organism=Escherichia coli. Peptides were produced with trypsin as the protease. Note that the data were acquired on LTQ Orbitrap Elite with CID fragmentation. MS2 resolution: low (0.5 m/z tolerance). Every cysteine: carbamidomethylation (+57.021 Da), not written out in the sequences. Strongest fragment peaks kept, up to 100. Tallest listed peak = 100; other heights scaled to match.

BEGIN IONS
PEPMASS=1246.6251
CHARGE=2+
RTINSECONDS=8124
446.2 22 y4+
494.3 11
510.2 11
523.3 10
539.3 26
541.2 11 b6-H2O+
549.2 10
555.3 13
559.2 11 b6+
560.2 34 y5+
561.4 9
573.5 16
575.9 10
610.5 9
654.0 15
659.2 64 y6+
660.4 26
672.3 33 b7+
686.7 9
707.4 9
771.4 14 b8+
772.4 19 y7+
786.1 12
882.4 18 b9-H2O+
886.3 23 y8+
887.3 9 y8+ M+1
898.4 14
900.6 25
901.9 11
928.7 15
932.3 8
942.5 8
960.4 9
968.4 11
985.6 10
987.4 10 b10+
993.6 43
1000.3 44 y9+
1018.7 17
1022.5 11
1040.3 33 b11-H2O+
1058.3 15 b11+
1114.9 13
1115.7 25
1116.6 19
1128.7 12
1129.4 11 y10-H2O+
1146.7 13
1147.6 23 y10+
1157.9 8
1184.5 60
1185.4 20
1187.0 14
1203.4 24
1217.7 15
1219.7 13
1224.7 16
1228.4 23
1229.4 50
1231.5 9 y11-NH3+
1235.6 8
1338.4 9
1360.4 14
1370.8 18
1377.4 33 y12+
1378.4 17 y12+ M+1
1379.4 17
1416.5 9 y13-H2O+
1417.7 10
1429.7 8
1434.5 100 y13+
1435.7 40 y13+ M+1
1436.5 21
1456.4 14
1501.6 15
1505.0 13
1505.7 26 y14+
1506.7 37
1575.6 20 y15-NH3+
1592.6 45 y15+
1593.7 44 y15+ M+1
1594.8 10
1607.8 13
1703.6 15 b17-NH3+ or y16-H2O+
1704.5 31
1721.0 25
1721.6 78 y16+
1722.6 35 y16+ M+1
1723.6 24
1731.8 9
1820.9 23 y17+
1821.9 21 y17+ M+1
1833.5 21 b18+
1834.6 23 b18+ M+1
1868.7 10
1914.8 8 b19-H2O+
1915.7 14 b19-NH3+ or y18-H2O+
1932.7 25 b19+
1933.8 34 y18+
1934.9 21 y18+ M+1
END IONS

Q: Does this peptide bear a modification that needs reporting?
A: Affirmative: oxidation on M15.

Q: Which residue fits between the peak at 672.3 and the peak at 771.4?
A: The gap is 99.1, which matches valine (V), residue mass 99.1.

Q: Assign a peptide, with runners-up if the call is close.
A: VDTGSVLVESAGETM(+15.99)NNIVNAVTR [99%]

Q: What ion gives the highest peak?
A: The m/z 1434.5 peak is y13+, meaning the last 13 residues (GETMNNIVNAVTR), charge 1+.

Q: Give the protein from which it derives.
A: Methyl-accepting chemotaxis protein II (tar, P07017), residues 426 to 449.

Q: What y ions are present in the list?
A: y4, y5, y6, y7, y8, y9, y10, y12, y13, y14, y15, y16, y17 and y18.